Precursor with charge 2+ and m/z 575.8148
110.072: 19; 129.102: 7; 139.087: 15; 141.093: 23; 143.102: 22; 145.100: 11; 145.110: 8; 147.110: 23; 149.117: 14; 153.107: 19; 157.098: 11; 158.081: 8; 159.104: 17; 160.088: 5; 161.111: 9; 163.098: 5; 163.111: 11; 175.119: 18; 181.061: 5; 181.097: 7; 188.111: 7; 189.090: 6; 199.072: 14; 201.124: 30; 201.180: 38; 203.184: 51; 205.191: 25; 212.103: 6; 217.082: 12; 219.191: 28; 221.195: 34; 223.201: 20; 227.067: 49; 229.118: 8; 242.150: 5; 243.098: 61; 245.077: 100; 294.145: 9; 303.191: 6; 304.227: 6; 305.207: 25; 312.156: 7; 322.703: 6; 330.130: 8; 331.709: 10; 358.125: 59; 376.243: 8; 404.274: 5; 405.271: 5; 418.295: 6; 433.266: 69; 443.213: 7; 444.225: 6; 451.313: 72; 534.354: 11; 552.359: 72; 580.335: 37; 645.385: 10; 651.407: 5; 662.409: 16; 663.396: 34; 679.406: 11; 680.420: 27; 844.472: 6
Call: [Acetyl]-AEDIQTK[iTRAQ8plex] 0.98
Modified residues: acetylation on the N-terminus and an iTRAQ 8-plex tag on K7
Elemental formula: C42[13C]7H83N12[15N]O18
Mass error: -2.9 ppm
Intensity explained: 28%
Backbone bonds with an ion: 5 of 6
Order taken from the database: A1-E2
Fragment annotation: y1 (451.31), y2 (552.36), y3 (680.42), b2 (243.10), b3 (358.13), y2-H2O (534.35), y3-H2O (662.41), y3-NH3 (663.40), a3 (330.13)

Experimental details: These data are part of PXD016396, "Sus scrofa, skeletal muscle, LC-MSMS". Sampled organism(s): Sus scrofa domesticus. Conditions of this sample: run type: fraction series; strain: Duroc x Landrace x Large White crossbred; material: longissimus dorsi skeletal muscle; multiplexed diets: control (1.31% lysine), lysine deficiency (0.83% lysine), lysine rescue, pooled reference; fraction: 12. Peptides were produced with trypsin as the protease. Instrument = Orbitrap Fusion; fragmentation = HCD.